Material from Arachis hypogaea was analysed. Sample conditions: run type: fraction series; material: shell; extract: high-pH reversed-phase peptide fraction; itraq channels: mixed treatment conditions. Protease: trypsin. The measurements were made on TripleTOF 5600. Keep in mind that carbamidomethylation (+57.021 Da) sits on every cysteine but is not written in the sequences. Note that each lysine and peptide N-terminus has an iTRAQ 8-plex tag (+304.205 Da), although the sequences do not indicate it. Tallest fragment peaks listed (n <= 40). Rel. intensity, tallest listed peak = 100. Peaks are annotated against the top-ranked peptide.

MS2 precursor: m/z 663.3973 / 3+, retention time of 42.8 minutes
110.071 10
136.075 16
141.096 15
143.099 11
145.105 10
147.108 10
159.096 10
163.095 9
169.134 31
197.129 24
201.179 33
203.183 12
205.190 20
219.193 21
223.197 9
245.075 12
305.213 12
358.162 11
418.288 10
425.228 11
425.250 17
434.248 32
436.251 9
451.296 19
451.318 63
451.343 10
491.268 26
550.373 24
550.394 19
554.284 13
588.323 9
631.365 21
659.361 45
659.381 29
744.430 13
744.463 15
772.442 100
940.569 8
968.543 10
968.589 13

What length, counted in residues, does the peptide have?
The peptide has 13 residues.

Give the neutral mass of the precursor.
The m/z less the proton mass (1.00728), all multiplied by 3, is 1987.170 Da.

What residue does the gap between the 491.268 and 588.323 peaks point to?
The gap amounts to 97.055; the matching residue is proline (P) at residue mass 97.053.

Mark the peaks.
451.318 -> y1; 550.394 -> y2; 434.248 -> b1; 491.268 -> b2; 588.323 -> b3; 659.361 -> b4; 772.442 -> b5; 968.589 -> b7; 631.365 -> a4; 940.569 -> a7

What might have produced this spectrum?
EGPALPVLDELVK
Reliability: high
Alternatives: nothing close

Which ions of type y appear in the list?
y1 and y2.

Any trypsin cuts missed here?
Zero.